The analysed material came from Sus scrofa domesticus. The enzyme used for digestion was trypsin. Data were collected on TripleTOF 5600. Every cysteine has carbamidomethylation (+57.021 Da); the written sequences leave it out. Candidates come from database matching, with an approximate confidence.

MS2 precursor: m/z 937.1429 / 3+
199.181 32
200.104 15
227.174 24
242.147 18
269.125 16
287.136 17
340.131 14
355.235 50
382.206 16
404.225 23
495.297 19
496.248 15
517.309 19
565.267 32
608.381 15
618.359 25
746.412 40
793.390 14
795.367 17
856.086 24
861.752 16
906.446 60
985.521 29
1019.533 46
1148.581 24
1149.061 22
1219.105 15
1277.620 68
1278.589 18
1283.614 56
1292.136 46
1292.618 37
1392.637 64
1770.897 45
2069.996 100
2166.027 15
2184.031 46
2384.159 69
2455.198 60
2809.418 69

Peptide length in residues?
24 residues.

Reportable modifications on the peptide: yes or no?
No modifications to list.

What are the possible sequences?
IIQASLNPSDHKLDEELCQTLTQR (confidence 99%)

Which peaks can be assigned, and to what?
| m/z | ion |
|---|---|
| 404.23 | y3 |
| 517.31 | y4 |
| 618.36 | y5 |
| 746.41 | y6 |
| 906.45 | y7 |
| 1019.53 | y8 |
| 1148.58 | y9 |
| 1277.62 | y10 |
| 1392.64 | y11 |
| 1770.90 | y14 |
| 2070.00 | y17 |
| 2184.03 | y18 |
| 1149.06 | y19²⁺ |
| 2384.16 | y20 |
| 2455.20 | y21 |
| 1292.14 | y22²⁺ |
| 861.75 | y22³⁺ |
| 227.17 | b2 |
| 355.24 | b3 |
| 2166.03 | y18-H2O |
| 1219.11 | y21-H2O²⁺ |
| 1283.61 | y22-NH3²⁺ |
| 495.30 | b5-H2O |
| 608.38 | b6-H2O |
| 199.18 | a2 |
| 2809.42 | precursor |
| 200.10 | internal QA |
| 269.13 | internal QAS-H2O |
| 287.14 | internal QAS |